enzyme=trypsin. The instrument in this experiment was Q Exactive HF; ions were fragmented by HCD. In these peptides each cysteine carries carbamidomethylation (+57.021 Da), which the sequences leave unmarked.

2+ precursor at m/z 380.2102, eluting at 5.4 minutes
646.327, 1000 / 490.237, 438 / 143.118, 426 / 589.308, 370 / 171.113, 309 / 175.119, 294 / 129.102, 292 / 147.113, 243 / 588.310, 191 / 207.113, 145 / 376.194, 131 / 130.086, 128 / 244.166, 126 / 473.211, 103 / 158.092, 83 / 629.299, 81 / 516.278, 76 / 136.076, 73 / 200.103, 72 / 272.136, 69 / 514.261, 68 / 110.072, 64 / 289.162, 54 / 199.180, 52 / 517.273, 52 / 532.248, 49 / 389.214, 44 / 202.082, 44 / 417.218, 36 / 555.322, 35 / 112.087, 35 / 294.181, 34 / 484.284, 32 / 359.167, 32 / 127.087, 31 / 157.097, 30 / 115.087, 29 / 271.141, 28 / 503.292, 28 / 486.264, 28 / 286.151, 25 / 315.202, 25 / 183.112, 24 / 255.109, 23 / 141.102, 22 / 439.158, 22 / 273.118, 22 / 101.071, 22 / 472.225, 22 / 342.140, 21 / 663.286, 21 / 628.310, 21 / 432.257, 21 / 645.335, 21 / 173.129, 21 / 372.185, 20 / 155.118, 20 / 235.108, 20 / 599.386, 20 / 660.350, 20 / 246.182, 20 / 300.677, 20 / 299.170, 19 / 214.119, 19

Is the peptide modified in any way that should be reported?
No reportable modification.

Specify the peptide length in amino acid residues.
7 residues long.

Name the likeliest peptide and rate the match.
- IGVNSNR: almost certain, 99%

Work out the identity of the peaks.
{"y1+": 175.119, "y2+": 289.162, "y3+": 376.194, "y4+": 490.237, "y5+": 589.308, "y6+": 646.327, "b2+": 171.113, "y1-NH3+": 158.092, "y2-NH3+": 272.136, "y3-NH3+": 359.167, "y4-H2O+": 472.225, "y4-NH3+": 473.211, "y5-H2O++": 286.151, "y6-H2O+": 628.310, "y6-NH3+": 629.299, "a2+": 143.118, "internal GV-CO": 129.102, "internal GV": 157.097, "internal NS": 202.082, "internal VN": 214.119, "internal GVN": 271.141, "imm. R-NH3": 112.087}

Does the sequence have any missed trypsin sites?
Missed cleavages: none.

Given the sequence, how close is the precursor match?
The theoretical value, m/z 380.2090, yields a relative error of +3.1 ppm.

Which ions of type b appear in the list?
b2.